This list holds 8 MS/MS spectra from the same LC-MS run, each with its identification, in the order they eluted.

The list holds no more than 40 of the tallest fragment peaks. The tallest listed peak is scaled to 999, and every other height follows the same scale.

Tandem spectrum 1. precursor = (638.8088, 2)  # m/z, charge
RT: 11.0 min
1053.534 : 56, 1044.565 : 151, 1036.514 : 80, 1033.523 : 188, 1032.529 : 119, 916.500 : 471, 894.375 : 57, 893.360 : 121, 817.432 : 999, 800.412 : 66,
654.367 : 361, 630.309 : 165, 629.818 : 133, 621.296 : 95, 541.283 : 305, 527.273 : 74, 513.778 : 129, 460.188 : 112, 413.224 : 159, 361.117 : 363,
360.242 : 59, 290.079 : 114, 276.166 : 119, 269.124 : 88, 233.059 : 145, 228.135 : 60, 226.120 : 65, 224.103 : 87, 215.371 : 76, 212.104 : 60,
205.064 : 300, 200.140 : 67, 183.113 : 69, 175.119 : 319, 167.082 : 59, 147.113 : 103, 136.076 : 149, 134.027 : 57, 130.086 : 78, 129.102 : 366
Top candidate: AC[+58.0055]QVYIQHTR
Confidence: probable
Annotated peaks:
175.119: y1
276.166: y2
413.224: y3
541.283: y4
654.367: y5
817.432: y6
916.500: y7
1044.565: y8
233.059: b2
361.117: b3
460.188: b4
800.412: y6-NH3
513.778: y8-H2O++
205.064: a2
200.140: QV-CO internal
228.135: QV internal
290.079: C[+58.0055]Q internal
136.076: immonium Y

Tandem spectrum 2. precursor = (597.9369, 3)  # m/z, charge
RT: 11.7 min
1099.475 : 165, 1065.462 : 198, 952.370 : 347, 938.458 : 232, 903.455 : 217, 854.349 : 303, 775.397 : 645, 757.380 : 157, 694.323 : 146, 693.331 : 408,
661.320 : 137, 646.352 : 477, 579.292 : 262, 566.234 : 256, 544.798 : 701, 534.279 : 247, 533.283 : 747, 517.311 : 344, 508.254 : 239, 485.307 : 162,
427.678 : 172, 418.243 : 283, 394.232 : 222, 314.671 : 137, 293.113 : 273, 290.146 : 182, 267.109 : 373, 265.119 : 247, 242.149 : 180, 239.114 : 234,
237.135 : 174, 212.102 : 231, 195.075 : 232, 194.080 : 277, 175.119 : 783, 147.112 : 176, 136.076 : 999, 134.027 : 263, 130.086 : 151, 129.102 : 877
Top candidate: HELQANC[+58.0055]YEEVKDR
Confidence: probable
Annotated peaks:
175.119: y1
290.146: y2
418.243: y3
517.311: y4
646.352: y5
775.397: y6
938.458: y7
1099.475: y8
267.109: b2
508.254: b4
579.292: b5
693.331: b6
854.349: b7
427.678: b7++
314.671: y5-H2O++
757.380: y6-H2O
239.114: a2
242.149: LQ internal
265.119: YE-CO internal
293.113: YE internal
136.076: immonium Y

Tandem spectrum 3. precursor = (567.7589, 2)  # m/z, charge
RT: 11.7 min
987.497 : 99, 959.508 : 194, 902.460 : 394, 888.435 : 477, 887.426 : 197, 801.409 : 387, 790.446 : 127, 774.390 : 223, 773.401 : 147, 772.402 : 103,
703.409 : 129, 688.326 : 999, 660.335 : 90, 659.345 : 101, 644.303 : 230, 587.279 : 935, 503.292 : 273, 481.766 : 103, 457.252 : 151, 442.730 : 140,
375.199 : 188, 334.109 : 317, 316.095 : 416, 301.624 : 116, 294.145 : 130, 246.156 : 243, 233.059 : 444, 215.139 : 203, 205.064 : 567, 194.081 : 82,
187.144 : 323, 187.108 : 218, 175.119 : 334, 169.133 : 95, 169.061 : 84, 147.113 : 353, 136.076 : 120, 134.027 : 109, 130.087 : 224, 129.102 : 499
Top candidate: C[+58.0055]ATITPDEAR
Confidence: probable
Annotated peaks:
175.119: y1
246.156: y2
375.199: y3
587.279: y5
294.145: y5++
688.326: y6
801.409: y7
902.460: y8
233.059: b2
334.109: b3
442.730: y8-H2O++
316.095: b3-H2O
134.027: a1
205.064: a2
187.144: TI-CO internal
215.139: TI internal

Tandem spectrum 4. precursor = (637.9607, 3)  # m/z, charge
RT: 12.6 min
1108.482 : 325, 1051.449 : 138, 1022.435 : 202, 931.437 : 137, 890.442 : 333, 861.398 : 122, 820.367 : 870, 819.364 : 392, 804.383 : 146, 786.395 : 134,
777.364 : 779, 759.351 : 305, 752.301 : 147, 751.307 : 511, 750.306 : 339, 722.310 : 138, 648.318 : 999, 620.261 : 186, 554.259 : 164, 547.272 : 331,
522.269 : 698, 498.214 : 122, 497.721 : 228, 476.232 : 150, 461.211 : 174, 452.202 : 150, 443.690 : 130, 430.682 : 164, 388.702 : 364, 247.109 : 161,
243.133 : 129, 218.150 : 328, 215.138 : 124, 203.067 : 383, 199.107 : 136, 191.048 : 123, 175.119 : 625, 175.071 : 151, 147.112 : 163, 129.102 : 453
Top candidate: KKM[+15.9949]EDGVGC[+58.0055]LETAEEAK
Confidence: probable
Annotated peaks:
147.112: y1
218.150: y2
476.232: y4
547.272: y5
648.318: y6
777.364: y7
890.442: y8
1051.449: y9
1108.482: y10
129.102: b2++
804.383: b7
861.398: b8
1022.435: b9
759.351: y7-H2O
786.395: b7-H2O
215.138: LE-CO internal
243.133: LE internal

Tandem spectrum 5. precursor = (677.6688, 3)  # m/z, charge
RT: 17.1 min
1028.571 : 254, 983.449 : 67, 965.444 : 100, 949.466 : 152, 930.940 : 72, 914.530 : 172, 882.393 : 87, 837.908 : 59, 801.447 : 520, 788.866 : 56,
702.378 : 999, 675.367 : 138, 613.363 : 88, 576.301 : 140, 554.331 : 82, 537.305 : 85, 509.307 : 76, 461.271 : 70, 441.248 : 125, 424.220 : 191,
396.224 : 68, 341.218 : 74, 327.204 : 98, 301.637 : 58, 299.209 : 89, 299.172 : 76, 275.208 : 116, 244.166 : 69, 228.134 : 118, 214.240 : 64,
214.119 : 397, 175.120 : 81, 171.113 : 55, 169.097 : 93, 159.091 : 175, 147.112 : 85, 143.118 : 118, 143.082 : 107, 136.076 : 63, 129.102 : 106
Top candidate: VAWVSHDSTVC[+58.0055]LVDADKK
Confidence: probable
Annotated peaks:
147.112: y1
275.208: y2
461.271: y4
576.301: y5
675.367: y6
949.466: y8
837.908: y15++
930.940: y16++
171.113: b2
983.449: b9
129.102: y1-H2O
965.444: b9-H2O
143.118: a2
159.091: immonium W
Looks chimeric with: AAALNIVPTGTGAAK (2+, m/z 677.89): b2 143.082, b3 214.119, b4 327.204, b5 441.248, b6 554.331, y8 702.378, y9 801.447, y10 914.530, y11 1028.571

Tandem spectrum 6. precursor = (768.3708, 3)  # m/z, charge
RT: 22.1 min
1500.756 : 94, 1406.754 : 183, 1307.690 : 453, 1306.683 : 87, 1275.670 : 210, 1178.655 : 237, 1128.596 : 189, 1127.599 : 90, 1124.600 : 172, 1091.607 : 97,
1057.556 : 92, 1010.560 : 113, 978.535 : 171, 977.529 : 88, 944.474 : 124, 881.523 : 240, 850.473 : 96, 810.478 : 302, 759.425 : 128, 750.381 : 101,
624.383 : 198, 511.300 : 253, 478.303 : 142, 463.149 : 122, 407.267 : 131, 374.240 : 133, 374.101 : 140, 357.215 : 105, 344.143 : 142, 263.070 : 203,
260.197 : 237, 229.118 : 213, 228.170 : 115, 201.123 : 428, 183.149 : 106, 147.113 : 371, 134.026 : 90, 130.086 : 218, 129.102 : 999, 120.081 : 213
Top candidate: VEDM[+15.9949]AELTC[+58.0055]LNEASVLHNLK
Confidence: probable
Annotated peaks:
147.113: y1
260.197: y2
374.240: y3
511.300: y4
624.383: y5
810.478: y7
881.523: y8
1010.560: y9
1124.600: y10
750.381: y13++
229.118: b2
344.143: b3
129.102: y1-H2O
130.086: y1-NH3
357.215: y3-NH3
201.123: a2
263.070: DM[+15.9949] internal
463.149: EDM[+15.9949]A internal
Looks chimeric with: KVESLQEEIAFLK (2+, m/z 767.43): b2 228.170, y3 407.267, y4 478.303, y8 977.529, b10 1127.599, y11 1306.683

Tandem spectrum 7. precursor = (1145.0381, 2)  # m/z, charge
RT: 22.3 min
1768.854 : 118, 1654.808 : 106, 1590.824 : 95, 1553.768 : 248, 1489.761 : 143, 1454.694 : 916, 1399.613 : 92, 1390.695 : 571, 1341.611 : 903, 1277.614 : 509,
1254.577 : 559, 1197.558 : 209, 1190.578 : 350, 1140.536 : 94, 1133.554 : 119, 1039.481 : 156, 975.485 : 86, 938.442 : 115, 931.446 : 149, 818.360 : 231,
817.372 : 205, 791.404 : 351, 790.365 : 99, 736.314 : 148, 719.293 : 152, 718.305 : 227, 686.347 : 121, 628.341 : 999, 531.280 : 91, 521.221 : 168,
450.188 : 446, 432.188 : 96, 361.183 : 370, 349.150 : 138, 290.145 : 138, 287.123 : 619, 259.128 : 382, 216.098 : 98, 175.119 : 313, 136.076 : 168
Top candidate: DLYANTVLSGGTTM(ox)YPDIADR
Confidence: probable
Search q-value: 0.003
Residues the ladder does not order: D1-L8, S9-Y15, P16-I18
Annotated peaks:
175.119: y1
290.145: y2
361.183: y3
686.347: y6
1399.613: y13
136.076: immonium Y

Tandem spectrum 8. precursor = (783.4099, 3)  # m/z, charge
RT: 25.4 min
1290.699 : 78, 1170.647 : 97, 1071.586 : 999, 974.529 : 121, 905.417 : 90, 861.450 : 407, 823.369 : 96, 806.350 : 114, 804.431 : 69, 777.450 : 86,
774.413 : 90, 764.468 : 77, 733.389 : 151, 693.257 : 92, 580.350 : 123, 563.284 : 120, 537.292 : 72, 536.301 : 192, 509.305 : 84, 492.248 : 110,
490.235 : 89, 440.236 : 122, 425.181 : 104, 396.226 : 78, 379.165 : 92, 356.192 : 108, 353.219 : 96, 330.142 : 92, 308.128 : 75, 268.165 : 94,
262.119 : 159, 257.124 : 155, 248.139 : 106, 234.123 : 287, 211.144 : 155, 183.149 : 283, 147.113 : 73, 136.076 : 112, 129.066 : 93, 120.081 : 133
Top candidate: NFYGGNGIVGAQVPLGAGIALAC[+58.0055]K
Confidence: probable
Annotated peaks:
147.113: y1
308.128: y2
379.165: y3
492.248: y4
563.284: y5
733.389: y7
804.431: y8
861.450: y9
974.529: y10
1071.586: y11
536.301: y11++
1170.647: y12
262.119: b2
425.181: b3
823.369: b8
693.257: b7-NH3
806.350: b8-NH3
905.417: b9-NH3
234.123: a2
129.066: GA internal
183.149: PL-CO internal
211.144: PL internal
257.124: GAQ internal
268.165: PLG internal
356.192: VGAQ internal
396.226: AQVP internal
509.305: PLGAGI internal
120.081: immonium F
136.076: immonium Y

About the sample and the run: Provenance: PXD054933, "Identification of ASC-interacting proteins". The material is from Mus musculus. Immunoprecipitation-mass spectrometry with an anti-ASC antibody was used to find proteins that interact with ASC during NLRP3 inflammasome stimulation. Wild-type and Asc knockout mouse bone marrow-derived macrophages were stimulated with LPS and ATP. The knockout IP serves as the background control. The sample: material: bone marrow-derived macrophages; genotype: Asc knockout; treatment: LPS plus ATP; dose: LPS 500 ng/mL, ATP 5 mM; extract: anti-ASC immunoprecipitation. The peptides result from digestion with trypsin. The measurements used Q Exactive HF as the mass spectrometer and HCD for fragmentation.